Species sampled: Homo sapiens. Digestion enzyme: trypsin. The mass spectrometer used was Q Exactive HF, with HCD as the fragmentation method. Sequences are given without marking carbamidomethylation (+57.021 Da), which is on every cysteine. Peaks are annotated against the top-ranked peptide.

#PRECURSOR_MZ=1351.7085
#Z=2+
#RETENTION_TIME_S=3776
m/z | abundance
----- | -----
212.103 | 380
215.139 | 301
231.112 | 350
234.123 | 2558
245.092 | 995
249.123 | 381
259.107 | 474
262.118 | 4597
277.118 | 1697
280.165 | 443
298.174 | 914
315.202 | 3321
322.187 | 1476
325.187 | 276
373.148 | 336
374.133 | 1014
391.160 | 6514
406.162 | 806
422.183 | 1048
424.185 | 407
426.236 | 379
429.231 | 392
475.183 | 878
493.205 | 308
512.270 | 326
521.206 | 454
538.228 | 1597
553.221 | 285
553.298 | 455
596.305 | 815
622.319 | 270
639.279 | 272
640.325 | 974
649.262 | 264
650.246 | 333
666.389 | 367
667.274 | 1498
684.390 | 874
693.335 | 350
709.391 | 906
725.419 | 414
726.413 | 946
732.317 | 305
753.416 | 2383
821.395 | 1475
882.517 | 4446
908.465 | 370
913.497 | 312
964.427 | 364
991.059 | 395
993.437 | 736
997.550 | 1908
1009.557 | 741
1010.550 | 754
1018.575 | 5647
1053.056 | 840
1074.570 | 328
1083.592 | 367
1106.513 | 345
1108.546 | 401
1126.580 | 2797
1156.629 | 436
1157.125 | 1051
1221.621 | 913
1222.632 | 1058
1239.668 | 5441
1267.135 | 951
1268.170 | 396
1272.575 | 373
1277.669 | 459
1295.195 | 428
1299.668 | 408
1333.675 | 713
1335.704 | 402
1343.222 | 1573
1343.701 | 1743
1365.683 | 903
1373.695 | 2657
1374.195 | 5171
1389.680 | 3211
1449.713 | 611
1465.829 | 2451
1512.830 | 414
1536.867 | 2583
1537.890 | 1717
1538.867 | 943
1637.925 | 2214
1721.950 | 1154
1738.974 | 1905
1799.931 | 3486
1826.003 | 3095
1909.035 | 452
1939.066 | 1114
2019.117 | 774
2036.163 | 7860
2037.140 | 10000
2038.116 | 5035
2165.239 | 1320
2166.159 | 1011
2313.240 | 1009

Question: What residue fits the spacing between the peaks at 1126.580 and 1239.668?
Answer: Peak-to-peak difference 113.088; matches leucine or isoleucine (L/I), residue mass 113.084.

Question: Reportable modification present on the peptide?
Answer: None.

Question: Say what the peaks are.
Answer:
234.12,a2
245.09,b2-NH3
249.12,FE-CO internal
259.11,FE-H2O internal
262.12,b2
277.12,FE internal
298.17,y3-NH3
315.20,y3
325.19,NLP internal
373.15,b3-H2O
374.13,b3-NH3
391.16,b3
406.16,EFE internal
424.19,FEF internal
521.21,b4-NH3
538.23,b4
639.28,a5
649.26,b5-H2O
650.25,b5-NH3
667.27,b5
709.39,y7-NH3
726.41,y7
882.52,y8
913.50,y17++
964.43,b8
997.55,y9
1009.56,y19-H2O++
1018.58,y19++
1074.57,y20-NH3++
1126.58,y10
1156.63,y21++
1157.13,y21++ isotope
1222.63,y11-NH3
1239.67,y11
1335.70,y12-NH3
1465.83,y13
1536.87,y14
1637.93,y15
1721.95,y16-NH3
1738.97,y16
1826.00,y17
1939.07,y18
2019.12,y19-NH3
2036.16,y19

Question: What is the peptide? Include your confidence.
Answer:
- NFEFEPLSTTALILEDRPSNLPAK, 0.99

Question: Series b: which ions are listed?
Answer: b2, b3, b4, b5 and b8.

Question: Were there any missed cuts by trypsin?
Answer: It has none.